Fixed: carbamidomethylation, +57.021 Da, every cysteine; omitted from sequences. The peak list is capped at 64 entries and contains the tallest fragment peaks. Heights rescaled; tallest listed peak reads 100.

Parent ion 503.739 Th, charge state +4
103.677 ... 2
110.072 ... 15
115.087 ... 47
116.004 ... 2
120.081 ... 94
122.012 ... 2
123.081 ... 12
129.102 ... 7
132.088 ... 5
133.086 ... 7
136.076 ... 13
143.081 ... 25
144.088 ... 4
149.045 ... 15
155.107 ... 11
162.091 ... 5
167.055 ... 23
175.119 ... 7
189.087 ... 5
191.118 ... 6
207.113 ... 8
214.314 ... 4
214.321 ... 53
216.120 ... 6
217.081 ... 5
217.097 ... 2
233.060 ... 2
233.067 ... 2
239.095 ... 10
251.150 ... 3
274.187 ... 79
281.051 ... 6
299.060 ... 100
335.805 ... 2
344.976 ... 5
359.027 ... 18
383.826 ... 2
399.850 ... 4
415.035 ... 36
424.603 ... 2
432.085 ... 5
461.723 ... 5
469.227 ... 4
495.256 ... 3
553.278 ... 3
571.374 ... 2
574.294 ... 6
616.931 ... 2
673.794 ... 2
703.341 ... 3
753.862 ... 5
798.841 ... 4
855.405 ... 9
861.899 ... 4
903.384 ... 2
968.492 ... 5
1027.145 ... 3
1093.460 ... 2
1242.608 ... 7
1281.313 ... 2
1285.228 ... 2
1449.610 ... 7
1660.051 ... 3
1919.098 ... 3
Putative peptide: AAFSETYHHLGSHGQDVR
ID confidence: 99%
Close rivals: -
Cleavages seen: 11 of 17 | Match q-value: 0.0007 | Protein match: Sll0596 protein (sll0596, Q55852) | Location: 119-136 | Observed mass: 2010.927 Da
Fragment assignments: 110.07: Imm-H, 115.09: a2, 120.08: Imm-F, 136.08: Imm-Y, 143.08: b2, 175.12: y1, 189.09: int. SE-CO, 217.08: int. SE, 251.15: int. HL, 274.19: y2, 469.23: y12+++, 553.28: y10++, 574.29: y5, 703.34: y12++, 753.86: y13++, 855.41: y8, 861.90: y15++, 968.49: y9, 1242.61: y11

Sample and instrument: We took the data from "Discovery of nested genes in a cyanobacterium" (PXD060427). Material from Synechocystis sp. PCC 6803 was analysed. Sample details: strain: PCC 6803 wild type; material: cells; genotype: wild type carrying rhamnose-inducible FLAG-tagged protein plasmid; medium: CD medium, high-density cultivation; time: 24 h after rhamnose induction; extract: anti-FLAG co-immunoprecipitation eluate. Cleaved with trypsin. Tandem mass spectra were obtained on Q Exactive HF. Multiply charged fragments may be listed at their singly charged m/z, since the data were charge-deconvoluted.